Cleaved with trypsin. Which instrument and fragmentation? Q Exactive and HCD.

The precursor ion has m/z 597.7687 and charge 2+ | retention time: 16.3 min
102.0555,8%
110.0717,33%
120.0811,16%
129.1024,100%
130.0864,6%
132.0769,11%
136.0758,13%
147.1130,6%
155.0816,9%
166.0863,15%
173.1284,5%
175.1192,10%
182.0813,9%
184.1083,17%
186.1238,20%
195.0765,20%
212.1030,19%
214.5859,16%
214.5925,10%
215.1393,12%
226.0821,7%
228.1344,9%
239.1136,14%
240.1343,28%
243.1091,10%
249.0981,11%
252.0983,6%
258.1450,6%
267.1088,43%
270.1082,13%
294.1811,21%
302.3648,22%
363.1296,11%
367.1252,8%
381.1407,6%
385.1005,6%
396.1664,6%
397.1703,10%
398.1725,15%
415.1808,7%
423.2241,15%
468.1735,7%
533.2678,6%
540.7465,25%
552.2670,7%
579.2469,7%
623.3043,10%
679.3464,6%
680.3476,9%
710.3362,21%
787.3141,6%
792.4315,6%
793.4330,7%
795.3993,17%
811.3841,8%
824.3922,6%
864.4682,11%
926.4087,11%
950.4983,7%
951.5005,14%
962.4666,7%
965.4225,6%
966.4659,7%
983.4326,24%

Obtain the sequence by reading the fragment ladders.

Converting the precursor at m/z 597.7687 (2+) to neutral mass gives 1193.523 Da.

Series: y; read from: C-terminus; start: water plus a proton (19.018):
y1 166.0863: +147.0685 = F
y2 294.1811: +128.0948 = K
y3 423.2241: +129.0430 = E
y4 552.2670: +129.0429 = E
y5 623.3043: +71.0373 = A
y6 710.3362: +87.0319 = S
y7 811.3841: +101.0479 = T
y8 926.4087: +115.0246 = D
y9 983.4326: +57.0239 = G
Difference between MH+ and the last y ion: 211.10 = tentatively N + P, order unknown

So far the sequence reads <gap 211.10>GDTSAEEKF, with masses in place of the unread parts.

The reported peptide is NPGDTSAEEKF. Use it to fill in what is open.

211.10 = NP (calculated 211.096)
Peptide mass: 1193.520 Da (calculated).

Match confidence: 0.99
Fragment annotation:
166.0863: y1+
294.1811: y2+
423.2241: y3+
552.2670: y4+
623.3043: y5+
710.3362: y6+
811.3841: y7+
926.4087: y8+
983.4326: y9+
540.7465: y10++
212.1030: b2+
965.4225: y9-H2O+
195.0765: b2-NH3+
252.0983: b3-NH3+
367.1252: b4-NH3+
468.1735: b5-NH3+
184.1083: a2+
270.1082: int(PGD)
102.0555: imm. E
120.0811: imm. F